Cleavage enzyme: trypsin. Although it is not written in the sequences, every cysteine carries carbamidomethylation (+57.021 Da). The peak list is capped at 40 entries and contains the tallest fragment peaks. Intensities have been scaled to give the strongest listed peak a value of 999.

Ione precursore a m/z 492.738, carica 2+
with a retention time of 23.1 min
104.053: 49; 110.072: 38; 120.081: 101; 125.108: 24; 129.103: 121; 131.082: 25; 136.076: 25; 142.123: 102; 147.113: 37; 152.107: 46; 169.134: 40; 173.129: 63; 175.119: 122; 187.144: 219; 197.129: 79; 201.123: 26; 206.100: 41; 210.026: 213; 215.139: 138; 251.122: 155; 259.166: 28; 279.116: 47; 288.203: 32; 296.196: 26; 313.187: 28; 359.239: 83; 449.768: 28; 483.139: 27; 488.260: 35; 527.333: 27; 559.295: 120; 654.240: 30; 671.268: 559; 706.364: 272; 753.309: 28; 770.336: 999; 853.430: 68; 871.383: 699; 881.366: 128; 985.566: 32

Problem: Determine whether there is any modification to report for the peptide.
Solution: No, nothing to report.

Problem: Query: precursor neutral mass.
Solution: 983.461 Da; that is (m/z − 1.00728) times 2.

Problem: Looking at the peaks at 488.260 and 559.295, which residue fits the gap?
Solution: They sit 71.035 apart, and that matches alanine (A) (residue mass 71.037).

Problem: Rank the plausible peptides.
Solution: MFFAQANR (prob. 99%)

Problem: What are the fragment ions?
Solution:
706.364 y6
251.122 a2
175.119 y1
559.295 y5
120.081 Imm-F
853.430 y7
104.053 Imm-M
279.116 b2
488.260 y4

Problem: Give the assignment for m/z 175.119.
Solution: At m/z 175.119 the ion is y1, which denotes the last residue (R), charge 1+.

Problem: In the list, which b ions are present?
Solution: b2.

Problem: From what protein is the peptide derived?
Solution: HMG (High mobility group) box domain containing protein (ACA1_275450, L8GTB3), residues 118 to 125.

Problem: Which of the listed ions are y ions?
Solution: y1, y4, y5, y6 and y7.